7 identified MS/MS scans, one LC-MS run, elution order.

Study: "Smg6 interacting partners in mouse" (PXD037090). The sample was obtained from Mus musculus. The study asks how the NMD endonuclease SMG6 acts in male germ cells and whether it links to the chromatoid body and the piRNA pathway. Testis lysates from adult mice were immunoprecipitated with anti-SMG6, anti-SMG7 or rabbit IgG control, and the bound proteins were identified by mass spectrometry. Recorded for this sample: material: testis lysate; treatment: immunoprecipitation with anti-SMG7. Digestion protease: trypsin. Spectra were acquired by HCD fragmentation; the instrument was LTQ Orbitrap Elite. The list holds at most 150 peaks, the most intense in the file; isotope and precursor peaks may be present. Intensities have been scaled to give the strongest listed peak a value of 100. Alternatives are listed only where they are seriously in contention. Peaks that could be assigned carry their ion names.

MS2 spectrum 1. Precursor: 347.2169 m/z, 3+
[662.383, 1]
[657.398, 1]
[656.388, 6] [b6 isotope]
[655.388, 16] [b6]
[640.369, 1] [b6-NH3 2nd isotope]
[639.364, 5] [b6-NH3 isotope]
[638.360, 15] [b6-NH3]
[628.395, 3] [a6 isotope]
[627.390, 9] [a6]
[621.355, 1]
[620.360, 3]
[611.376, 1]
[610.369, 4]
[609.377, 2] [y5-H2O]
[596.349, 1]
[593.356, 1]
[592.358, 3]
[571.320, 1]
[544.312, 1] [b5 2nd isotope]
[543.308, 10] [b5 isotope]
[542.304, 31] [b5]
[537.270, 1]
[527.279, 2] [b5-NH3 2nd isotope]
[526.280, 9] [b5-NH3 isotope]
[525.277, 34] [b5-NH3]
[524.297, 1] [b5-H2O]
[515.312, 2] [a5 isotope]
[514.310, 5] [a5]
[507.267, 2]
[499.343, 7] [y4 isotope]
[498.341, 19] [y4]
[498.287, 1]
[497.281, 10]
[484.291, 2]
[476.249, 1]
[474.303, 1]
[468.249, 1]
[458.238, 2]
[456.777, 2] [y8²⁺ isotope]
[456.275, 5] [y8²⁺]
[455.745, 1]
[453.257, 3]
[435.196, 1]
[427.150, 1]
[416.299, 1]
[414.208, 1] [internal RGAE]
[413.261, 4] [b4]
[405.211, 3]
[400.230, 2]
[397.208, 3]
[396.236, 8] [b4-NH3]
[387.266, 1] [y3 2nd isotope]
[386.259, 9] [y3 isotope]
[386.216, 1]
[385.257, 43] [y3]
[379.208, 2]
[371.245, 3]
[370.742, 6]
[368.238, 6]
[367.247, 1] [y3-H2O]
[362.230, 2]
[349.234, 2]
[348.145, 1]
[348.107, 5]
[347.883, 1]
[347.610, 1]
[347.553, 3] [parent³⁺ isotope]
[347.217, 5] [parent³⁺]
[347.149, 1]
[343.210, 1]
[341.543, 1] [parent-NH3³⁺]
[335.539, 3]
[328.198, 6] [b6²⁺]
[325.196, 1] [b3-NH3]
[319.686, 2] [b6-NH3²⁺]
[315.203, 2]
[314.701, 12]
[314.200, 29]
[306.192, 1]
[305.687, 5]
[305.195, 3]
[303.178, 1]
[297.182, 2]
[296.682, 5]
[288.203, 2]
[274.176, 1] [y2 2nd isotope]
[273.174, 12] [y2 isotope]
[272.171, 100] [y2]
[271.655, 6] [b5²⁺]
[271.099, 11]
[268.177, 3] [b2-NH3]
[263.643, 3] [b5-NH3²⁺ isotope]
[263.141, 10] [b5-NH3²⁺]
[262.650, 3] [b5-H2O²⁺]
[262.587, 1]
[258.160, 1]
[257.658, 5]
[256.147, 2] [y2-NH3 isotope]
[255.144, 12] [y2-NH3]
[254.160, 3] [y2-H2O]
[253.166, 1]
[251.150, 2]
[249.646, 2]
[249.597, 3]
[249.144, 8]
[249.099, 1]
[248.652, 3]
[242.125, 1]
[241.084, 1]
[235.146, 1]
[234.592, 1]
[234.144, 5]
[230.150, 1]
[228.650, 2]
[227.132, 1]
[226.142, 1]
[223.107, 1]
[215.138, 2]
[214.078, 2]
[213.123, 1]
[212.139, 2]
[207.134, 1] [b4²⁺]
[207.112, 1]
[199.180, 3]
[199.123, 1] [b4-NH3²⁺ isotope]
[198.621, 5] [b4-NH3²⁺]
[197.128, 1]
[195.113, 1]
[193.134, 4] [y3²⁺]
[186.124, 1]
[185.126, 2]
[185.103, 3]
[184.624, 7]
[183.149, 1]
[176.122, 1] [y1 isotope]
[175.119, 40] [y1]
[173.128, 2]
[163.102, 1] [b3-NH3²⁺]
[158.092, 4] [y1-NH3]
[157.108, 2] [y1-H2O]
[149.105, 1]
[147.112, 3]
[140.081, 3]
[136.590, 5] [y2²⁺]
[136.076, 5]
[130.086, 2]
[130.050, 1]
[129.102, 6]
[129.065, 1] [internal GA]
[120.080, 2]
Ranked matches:
1) KRGAEILPR | very strong, 99%
PTMs: none

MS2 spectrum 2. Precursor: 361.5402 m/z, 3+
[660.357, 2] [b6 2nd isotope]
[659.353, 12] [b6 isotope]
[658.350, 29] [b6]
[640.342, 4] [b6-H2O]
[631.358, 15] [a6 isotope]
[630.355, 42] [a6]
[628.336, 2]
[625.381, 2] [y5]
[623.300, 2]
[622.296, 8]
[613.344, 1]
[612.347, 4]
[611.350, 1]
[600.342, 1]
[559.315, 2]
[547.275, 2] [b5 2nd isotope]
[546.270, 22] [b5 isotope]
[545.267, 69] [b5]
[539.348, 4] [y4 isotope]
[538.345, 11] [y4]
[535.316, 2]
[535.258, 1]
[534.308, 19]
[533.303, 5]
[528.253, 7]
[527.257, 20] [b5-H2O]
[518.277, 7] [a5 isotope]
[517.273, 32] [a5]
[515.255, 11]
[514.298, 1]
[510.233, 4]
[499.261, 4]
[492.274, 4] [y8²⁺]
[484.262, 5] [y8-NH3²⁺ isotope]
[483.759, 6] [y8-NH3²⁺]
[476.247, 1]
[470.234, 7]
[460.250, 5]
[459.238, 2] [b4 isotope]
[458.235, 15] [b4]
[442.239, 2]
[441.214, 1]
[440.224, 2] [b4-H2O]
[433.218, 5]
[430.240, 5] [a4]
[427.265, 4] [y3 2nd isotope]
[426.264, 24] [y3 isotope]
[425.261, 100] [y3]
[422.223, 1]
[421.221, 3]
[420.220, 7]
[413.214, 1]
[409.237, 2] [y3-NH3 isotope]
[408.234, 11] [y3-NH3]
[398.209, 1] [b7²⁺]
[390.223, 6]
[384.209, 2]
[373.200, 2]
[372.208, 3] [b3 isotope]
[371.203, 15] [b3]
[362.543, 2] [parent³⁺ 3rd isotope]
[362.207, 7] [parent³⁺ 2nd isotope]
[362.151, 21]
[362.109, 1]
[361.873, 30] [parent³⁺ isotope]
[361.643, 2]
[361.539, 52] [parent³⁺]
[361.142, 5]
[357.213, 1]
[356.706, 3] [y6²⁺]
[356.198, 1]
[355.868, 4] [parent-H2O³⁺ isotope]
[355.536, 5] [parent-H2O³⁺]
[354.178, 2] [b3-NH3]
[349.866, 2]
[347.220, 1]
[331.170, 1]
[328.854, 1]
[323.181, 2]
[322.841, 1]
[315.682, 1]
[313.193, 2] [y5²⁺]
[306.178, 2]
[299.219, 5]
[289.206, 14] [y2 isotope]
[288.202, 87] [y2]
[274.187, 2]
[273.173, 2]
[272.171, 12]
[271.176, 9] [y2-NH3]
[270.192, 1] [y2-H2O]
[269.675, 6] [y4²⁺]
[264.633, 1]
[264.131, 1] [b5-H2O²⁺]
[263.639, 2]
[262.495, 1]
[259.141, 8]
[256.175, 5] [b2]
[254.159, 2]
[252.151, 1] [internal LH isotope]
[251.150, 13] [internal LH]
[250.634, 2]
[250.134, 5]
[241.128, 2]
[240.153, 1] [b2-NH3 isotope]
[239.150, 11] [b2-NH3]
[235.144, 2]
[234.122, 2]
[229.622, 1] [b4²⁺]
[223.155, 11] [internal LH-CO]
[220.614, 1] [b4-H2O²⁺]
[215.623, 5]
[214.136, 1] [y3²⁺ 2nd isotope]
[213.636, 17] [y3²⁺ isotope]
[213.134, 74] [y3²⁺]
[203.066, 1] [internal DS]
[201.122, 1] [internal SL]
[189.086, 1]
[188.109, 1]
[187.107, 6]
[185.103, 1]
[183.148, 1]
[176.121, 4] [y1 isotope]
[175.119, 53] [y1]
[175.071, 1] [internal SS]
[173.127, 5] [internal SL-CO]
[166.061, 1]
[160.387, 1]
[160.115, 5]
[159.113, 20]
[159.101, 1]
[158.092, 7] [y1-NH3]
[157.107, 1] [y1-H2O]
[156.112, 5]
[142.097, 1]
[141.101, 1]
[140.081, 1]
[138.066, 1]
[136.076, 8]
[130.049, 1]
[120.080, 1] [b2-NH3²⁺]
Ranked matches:
1) VRDSSLHLR | very strong, 99%
PTMs: none

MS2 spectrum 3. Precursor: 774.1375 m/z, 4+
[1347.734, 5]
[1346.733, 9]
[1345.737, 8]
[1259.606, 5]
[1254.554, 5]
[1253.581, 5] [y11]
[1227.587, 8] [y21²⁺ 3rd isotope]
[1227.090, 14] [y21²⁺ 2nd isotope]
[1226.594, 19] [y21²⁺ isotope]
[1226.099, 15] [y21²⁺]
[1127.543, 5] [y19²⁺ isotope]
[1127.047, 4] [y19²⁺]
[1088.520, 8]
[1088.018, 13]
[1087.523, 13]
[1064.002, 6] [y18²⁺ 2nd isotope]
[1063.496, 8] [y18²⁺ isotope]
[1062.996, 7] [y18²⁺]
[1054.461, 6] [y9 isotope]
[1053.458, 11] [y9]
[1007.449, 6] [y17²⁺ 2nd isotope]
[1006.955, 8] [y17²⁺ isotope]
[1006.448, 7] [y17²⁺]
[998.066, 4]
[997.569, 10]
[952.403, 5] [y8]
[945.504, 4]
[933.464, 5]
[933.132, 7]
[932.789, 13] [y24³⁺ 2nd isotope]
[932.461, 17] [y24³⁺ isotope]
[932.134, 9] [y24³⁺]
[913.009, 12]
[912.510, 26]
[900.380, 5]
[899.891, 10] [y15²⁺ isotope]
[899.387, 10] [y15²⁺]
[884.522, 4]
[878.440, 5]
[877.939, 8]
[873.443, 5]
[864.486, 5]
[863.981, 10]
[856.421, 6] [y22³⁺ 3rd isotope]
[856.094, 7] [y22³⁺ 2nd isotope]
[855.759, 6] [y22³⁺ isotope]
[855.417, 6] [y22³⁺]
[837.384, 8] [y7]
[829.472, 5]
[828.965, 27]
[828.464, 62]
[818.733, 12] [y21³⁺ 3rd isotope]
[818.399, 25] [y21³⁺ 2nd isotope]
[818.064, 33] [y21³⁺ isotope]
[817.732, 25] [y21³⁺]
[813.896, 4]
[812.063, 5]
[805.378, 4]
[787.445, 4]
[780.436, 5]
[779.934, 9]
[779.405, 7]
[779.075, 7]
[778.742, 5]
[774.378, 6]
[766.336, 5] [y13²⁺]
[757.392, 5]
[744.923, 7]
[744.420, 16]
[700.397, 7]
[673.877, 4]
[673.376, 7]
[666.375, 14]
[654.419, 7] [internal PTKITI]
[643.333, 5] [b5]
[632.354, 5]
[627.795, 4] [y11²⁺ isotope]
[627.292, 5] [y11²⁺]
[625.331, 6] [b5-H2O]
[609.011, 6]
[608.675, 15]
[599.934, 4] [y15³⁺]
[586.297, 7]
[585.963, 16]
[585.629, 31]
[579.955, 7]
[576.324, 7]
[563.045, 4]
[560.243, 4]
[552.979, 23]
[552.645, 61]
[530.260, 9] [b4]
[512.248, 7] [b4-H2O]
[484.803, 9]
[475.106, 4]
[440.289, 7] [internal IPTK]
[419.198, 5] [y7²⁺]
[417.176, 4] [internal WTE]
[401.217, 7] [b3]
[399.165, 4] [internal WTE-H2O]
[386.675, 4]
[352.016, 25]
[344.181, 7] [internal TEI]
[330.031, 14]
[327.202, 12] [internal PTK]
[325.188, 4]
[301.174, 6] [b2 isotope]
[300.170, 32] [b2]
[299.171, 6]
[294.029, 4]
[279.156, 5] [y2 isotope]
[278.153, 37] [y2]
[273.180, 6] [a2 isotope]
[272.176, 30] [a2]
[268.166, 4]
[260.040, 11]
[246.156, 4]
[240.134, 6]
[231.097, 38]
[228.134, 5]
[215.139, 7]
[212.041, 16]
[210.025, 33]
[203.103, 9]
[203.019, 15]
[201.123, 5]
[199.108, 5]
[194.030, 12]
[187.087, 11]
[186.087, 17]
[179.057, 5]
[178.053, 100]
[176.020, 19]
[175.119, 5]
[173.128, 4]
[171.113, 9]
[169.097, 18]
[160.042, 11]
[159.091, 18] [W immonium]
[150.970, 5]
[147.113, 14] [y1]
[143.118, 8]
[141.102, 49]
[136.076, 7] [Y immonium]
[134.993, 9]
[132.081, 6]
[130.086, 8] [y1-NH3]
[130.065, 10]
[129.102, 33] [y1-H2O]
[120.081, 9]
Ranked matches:
1) LWTEIPTKITIHEYDSITDSSRNDMK | very strong, 99%
PTMs: none

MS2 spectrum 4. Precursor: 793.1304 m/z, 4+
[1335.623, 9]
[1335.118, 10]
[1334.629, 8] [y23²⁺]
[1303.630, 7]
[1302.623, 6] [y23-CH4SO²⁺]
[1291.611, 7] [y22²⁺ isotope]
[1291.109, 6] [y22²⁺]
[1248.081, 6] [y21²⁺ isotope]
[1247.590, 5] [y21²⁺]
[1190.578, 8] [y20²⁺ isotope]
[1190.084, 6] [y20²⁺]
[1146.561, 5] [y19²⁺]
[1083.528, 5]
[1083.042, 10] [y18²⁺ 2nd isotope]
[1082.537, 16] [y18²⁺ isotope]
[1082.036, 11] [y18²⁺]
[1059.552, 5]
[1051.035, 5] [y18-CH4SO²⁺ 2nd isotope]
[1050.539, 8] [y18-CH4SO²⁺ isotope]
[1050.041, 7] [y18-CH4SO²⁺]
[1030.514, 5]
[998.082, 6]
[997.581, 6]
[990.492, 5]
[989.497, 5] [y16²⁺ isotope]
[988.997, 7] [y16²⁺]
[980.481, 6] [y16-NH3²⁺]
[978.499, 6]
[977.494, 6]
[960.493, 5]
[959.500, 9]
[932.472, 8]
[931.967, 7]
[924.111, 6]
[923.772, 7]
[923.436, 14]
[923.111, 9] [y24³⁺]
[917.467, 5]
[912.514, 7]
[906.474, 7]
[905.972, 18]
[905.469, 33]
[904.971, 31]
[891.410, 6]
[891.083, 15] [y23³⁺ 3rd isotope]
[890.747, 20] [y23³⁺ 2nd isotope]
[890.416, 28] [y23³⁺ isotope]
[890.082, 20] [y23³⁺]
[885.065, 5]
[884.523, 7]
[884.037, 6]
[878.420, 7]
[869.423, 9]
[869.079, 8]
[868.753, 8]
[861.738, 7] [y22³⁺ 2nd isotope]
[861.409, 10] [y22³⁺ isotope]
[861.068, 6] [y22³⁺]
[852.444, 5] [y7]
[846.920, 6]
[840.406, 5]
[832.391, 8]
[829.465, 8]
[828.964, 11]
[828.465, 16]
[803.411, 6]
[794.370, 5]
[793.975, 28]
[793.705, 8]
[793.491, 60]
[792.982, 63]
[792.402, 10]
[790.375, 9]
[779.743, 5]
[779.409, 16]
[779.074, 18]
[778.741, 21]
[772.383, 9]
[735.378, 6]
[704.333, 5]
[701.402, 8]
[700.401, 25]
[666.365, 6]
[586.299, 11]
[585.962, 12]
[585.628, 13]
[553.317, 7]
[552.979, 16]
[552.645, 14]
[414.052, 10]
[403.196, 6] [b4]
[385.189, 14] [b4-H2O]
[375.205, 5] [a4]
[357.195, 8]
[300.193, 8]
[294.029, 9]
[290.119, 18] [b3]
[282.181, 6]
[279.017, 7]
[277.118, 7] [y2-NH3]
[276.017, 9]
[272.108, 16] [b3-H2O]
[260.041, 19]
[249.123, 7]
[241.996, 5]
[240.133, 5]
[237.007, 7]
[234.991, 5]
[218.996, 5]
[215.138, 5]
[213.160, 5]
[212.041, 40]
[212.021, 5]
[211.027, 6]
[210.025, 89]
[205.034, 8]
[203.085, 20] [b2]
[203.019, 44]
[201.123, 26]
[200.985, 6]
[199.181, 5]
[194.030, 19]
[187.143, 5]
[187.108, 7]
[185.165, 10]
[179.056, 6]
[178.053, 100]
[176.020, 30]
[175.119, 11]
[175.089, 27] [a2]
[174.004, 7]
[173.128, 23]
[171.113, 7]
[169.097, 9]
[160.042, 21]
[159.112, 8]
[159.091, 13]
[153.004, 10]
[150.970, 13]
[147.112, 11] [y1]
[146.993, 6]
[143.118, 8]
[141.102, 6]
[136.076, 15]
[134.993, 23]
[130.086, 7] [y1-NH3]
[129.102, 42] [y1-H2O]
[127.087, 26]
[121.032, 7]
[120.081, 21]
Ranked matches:
1) AMSLVSSDSEGEQNELRNLQEKLESTM(+15.99)K | strong, 90%
PTMs: oxidation on M27

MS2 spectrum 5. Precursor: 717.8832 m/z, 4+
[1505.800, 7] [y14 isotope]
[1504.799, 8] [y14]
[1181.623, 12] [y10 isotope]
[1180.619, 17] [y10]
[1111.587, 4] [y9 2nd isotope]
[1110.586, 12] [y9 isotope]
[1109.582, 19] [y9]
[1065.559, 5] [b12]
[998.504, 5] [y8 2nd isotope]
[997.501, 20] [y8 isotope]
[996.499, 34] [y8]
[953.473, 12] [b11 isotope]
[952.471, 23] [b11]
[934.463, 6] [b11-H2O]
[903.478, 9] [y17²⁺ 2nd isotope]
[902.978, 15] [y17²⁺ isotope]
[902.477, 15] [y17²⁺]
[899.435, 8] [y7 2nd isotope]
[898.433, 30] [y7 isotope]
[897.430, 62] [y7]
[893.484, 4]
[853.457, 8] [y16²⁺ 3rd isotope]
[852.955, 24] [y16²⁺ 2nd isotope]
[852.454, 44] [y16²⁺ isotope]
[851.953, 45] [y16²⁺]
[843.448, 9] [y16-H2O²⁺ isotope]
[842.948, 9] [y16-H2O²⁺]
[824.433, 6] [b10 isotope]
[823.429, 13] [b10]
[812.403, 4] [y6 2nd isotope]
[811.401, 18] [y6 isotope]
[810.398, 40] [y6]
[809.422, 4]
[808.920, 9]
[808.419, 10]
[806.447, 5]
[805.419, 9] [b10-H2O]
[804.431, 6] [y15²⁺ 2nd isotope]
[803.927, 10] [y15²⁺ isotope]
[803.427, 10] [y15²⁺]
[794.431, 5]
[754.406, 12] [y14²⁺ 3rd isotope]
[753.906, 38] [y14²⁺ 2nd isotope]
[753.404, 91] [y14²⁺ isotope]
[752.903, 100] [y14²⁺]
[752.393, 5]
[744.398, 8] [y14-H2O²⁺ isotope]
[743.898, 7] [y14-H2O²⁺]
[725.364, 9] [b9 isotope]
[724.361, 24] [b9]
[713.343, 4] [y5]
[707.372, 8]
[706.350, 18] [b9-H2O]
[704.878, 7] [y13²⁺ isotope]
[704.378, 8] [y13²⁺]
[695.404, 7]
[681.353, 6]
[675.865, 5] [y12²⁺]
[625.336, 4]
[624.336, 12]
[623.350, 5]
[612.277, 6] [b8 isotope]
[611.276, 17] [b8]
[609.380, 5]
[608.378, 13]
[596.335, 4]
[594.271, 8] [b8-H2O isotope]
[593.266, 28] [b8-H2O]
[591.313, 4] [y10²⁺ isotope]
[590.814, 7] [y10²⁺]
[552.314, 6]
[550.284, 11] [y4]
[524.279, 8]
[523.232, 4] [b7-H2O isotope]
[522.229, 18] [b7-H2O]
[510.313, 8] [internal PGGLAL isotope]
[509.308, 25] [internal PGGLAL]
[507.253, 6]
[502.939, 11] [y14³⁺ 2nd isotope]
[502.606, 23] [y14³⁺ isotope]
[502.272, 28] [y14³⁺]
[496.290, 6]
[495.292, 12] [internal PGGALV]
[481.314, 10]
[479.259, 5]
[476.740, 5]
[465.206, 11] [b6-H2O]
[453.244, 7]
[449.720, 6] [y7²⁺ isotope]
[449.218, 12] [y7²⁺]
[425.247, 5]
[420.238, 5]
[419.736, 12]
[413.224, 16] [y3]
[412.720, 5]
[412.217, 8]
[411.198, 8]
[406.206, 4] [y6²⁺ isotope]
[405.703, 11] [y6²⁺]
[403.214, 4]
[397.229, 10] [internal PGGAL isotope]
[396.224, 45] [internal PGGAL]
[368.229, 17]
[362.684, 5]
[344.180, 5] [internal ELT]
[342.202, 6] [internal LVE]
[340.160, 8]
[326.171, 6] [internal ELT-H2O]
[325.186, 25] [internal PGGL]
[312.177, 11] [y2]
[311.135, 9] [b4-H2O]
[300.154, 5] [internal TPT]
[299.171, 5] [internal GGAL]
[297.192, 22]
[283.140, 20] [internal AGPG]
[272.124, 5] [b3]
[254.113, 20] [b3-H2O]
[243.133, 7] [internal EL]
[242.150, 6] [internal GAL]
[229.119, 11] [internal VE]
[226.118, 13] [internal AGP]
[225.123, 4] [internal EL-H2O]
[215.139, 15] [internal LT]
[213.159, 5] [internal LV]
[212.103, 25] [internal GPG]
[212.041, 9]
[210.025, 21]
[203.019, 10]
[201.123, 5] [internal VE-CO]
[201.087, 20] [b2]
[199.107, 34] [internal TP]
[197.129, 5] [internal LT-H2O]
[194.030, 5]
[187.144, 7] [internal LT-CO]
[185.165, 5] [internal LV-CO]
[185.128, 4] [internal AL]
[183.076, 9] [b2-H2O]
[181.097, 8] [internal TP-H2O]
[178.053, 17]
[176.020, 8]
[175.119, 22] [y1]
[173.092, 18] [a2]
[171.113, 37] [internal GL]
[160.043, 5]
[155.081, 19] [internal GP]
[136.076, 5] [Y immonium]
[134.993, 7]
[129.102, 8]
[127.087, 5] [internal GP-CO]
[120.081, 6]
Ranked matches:
1) EAAGPGGALVELTPTPGGLALVSPYHTHR | very strong, 99%
PTMs: none

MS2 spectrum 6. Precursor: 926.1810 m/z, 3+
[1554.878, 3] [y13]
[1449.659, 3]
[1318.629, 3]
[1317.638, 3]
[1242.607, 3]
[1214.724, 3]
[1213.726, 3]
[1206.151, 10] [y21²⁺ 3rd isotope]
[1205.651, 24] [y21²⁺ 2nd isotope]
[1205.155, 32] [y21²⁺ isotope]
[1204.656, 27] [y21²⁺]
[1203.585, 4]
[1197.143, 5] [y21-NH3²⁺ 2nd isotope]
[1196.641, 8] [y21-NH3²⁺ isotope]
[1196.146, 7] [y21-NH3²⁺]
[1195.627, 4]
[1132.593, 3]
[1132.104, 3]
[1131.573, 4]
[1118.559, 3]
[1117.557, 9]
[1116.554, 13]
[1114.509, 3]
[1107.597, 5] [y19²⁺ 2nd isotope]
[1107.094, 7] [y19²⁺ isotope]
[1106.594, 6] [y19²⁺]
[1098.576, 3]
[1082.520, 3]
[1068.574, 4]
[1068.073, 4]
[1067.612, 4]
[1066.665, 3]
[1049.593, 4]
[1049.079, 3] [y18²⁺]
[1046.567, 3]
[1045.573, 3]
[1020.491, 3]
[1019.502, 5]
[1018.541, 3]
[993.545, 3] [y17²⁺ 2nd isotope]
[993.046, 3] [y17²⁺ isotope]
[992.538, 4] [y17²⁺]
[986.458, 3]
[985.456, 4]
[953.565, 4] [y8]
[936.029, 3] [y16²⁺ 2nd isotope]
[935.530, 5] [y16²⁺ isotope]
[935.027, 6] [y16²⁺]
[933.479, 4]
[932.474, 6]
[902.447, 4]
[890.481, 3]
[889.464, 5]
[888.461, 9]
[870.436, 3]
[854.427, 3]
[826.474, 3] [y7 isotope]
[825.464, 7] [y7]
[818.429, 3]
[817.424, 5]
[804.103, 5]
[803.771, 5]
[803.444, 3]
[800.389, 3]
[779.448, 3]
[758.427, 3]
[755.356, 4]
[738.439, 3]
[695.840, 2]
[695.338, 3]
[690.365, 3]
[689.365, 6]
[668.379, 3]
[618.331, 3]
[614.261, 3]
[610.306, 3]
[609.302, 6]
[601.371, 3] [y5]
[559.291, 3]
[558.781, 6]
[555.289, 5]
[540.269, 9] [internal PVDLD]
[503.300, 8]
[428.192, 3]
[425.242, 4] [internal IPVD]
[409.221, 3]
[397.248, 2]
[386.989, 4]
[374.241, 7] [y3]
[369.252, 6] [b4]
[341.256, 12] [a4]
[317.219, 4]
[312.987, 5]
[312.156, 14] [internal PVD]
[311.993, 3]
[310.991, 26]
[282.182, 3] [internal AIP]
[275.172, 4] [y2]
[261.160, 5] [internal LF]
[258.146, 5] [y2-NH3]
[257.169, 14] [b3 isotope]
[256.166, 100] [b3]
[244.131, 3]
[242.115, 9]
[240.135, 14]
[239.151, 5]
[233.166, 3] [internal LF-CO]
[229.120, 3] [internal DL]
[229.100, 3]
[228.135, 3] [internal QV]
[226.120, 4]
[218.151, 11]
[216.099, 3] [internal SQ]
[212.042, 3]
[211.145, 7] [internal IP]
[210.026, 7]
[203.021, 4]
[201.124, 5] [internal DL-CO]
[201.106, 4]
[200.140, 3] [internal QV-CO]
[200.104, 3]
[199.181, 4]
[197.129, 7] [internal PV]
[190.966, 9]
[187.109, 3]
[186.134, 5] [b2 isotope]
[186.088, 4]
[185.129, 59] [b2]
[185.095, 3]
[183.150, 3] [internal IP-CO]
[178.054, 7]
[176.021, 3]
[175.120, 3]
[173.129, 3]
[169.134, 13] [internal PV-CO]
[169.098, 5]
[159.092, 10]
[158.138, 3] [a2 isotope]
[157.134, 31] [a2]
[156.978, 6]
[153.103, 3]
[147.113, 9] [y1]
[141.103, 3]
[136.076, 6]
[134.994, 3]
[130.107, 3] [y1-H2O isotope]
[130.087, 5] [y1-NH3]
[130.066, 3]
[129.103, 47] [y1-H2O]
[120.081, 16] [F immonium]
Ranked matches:
1) AIAIPVDLDSQVNNLFLKSHNIVQK | very strong, 99%
PTMs: none

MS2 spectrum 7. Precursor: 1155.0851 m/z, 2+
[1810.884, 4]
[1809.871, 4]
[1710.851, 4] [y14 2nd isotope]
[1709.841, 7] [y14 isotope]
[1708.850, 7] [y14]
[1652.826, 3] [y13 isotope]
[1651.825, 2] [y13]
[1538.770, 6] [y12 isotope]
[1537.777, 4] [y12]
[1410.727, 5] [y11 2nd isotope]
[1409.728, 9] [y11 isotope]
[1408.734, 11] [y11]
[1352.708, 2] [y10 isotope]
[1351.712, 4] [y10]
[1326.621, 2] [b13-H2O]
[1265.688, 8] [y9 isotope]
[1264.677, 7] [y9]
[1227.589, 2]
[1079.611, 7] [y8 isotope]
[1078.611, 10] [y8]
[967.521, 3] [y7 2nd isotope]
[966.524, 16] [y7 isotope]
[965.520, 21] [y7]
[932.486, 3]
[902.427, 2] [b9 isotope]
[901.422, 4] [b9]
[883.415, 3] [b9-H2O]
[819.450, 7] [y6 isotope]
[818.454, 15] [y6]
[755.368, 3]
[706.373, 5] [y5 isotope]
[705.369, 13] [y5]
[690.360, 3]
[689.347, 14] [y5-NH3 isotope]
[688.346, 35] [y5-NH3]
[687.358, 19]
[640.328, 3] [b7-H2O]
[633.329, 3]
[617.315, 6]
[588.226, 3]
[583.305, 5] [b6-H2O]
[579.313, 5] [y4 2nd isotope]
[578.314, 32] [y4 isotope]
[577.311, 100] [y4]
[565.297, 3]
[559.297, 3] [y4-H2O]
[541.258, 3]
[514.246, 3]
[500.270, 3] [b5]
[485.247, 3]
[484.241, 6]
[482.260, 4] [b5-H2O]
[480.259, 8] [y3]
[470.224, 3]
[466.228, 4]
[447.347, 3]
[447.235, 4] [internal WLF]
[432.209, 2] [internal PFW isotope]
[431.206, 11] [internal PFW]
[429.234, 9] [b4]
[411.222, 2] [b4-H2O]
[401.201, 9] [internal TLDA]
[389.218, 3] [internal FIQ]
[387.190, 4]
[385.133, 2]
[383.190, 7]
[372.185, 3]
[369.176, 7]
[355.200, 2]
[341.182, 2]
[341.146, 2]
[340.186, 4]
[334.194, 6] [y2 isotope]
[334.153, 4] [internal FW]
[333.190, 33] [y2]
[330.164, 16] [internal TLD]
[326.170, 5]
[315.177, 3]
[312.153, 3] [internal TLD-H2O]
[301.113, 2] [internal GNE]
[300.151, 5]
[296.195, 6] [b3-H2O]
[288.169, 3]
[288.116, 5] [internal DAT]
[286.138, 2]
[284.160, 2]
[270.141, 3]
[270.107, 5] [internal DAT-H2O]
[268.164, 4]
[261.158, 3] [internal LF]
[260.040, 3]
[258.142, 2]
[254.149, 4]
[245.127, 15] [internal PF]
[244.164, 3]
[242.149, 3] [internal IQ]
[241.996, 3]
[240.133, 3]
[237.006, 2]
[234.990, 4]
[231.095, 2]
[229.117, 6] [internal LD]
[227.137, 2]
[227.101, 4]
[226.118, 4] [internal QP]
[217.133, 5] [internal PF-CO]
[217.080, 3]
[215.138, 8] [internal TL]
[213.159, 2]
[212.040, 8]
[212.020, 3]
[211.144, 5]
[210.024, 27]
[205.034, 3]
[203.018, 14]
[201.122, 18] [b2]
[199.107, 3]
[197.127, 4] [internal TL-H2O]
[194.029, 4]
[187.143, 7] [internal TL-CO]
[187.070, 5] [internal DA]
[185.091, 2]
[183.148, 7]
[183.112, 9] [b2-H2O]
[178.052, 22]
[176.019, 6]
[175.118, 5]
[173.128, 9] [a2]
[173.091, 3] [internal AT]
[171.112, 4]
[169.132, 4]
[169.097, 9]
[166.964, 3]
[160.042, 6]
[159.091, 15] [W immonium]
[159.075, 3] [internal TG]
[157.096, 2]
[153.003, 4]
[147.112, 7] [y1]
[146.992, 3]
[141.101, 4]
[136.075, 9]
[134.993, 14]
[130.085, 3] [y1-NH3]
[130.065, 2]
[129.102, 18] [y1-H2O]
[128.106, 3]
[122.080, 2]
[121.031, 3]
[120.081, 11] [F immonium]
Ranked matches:
1) VTLDATGNEGSWLFIQPFWK | very strong, 99%
PTMs: none